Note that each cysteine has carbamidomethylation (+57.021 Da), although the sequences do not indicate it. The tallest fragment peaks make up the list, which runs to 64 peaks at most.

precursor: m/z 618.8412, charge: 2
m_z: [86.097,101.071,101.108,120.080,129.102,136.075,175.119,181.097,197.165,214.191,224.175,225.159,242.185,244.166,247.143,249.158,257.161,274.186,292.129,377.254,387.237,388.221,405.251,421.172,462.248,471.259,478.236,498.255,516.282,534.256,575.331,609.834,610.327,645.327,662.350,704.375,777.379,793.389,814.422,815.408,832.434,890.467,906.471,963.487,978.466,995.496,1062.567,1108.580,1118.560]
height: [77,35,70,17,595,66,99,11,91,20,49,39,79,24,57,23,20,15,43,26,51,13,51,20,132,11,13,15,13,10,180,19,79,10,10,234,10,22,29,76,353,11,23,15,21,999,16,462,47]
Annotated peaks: 175.119 -> y1 +R | 274.186 -> y2 +V | 462.248 -> y4 +GM | 575.331 -> y5 +L | 704.375 -> y6 +E | 832.434 -> y7 +Q | 995.496 -> y8 +Y | 498.255 -> y8²⁺ | 1108.580 -> y9 +L | 242.185 -> b2 +KL | 405.251 -> b3 +Y | 662.350 -> b5 +QE | 388.221 -> b6²⁺ +L | 963.487 -> b8 +GM | 1062.567 -> b9 +V | 257.161 -> y2-NH3 | 814.422 -> y7-H2O | 815.408 -> y7-NH3 | 978.466 -> y8-NH3 | 224.175 -> b2-H2O | 225.159 -> b2-NH3 | 387.237 -> b3-H2O | 516.282 -> b4-NH3 | 645.327 -> b5-NH3 | 101.108 -> a1 | 214.191 -> a2 | 377.254 -> a3 | 609.834 -> precursor-H2O²⁺ | 610.327 -> precursor-NH3²⁺ | 292.129 -> int(YQ) | 421.172 -> int(YQE) | 534.256 -> int(LYQE) | 86.097 -> Imm-L/I | 101.071 -> Imm-Q | 136.075 -> Imm-Y
Likeliest peptide: KLYQELGMVR (prob. 99%)
PTMs: none
Calculated mass: 1235.6696 Da
Error: -1.4 ppm
Share of listed intensity explained: 78%
Backbone bonds with an ion: 8 of 9
From protein: FmHP protein (SMACR_07840, A0A8S8ZLP4)
Taxon: Sordaria macrospora
Stretches of unproven order: G7-M8

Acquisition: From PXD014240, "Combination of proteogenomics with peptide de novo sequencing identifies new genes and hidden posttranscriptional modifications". organism=Sordaria macrospora. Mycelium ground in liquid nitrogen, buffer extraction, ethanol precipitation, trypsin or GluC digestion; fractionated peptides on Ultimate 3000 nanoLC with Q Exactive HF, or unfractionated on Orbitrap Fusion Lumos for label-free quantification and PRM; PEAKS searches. Proteins were cut into peptides with trypsin.